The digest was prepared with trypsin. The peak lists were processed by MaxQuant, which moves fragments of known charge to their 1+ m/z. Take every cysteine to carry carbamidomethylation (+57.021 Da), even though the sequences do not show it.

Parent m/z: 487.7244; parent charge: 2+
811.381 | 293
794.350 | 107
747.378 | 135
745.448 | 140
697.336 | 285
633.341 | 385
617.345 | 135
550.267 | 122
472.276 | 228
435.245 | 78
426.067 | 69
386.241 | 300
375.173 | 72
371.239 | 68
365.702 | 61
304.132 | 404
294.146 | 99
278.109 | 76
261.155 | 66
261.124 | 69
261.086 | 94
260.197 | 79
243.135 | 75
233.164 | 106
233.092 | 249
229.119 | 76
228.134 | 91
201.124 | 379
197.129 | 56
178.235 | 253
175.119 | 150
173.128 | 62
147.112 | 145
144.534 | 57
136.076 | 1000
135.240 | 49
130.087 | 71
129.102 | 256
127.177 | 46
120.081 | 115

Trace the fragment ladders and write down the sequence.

Precursor record: m/z 487.7244 | charge 2+ | neutral mass 973.434 Da.

y ions: C-terminus first, starting mass water plus a proton (19.018):
y1 175.119: +156.101 = R
y3 435.245: +260.126 = perhaps L/I + M(+15.99), or P + Y (order unknown)
y4 550.267: +115.022 = D
y5 697.336: +147.069 = F
y6 811.381: +114.045 = N
MH+ exceeds the last y ion by 163.06, corresponding to Y

These singly charged ions give only part of the sequence: YNFD(260.126 Da)R.

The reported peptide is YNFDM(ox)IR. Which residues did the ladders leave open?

M(ox)I accounts for the 260.126 gap (calc. 260.119).
Calculated mass 973.433 Da; observed 973.434 Da.

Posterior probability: 0.99
Assigned peaks: 136.076 -> imm Y, 633.341 -> y(5)-CH4SO, 811.381 -> y(6), 697.336 -> y(5), 175.119 -> y(1), 747.378 -> y(6)-CH4SO, 550.267 -> y(4), 120.081 -> imm F, 794.350 -> y(6)-NH3, 261.086 -> b(2)-NH3, 435.245 -> y(3), 278.109 -> b(2), 371.239 -> y(3)-CH4SO